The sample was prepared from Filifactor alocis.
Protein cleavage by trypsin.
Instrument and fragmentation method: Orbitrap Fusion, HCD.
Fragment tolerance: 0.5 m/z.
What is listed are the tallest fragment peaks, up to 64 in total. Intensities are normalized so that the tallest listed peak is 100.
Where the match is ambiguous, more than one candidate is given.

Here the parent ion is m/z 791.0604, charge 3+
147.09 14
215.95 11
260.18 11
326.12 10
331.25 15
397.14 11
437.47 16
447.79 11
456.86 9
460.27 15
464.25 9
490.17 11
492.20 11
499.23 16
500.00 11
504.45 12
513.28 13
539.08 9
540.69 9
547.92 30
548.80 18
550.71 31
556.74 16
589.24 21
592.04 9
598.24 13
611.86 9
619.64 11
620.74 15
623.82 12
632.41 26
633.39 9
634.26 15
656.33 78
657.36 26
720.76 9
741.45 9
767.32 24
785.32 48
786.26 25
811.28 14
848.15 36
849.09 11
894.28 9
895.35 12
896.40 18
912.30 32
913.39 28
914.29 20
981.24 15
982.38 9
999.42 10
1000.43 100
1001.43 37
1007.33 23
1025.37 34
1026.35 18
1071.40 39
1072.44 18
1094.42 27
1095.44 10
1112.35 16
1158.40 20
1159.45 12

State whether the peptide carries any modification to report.
No, nothing to report.

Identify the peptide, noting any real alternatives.
LADTHTGDTLSTSASQEPVEALK - 99%

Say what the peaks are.
147.09 = y1 +K; 260.18 = y2 +L; 331.25 = y3 +A; 460.27 = y4 +E; 656.33 = y6 +PV; 785.32 = y7 +E; 913.39 = y8 +Q; 1000.43 = y9 +S; 1071.40 = y10 +A; 1158.40 = y11 +S; 811.28 = b8; 912.30 = b9 +T; 456.86 = b9²⁺; 1025.37 = b10 +L; 513.28 = b10²⁺; 1112.35 = b11 +S; 556.74 = b11²⁺; 767.32 = y7-H2O; 895.35 = y8-H2O; 896.40 = y8-NH3; 894.28 = b9-H2O; 1007.33 = b10-H2O; 547.92 = b11-H2O²⁺; 598.24 = b12-H2O²⁺; 720.76 = b15-H2O²⁺; 1094.42 = b11-H2O or y21²⁺; 657.36 = y6 M+1; 786.26 = y7 M+1; 914.29 = y8 M+1; 1001.43 = y9 M+1; 1026.35 = b10 M+1; 1072.44 = y10 M+1; 1159.45 = y11 M+1

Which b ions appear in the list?
b8, b9, b10 and b11.

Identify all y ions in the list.
y1, y2, y3, y4, y6, y7, y8, y9, y10 and y11.

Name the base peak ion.
m/z 1000.43: y9, the last 9 residues (SQEPVEALK), charge 1+.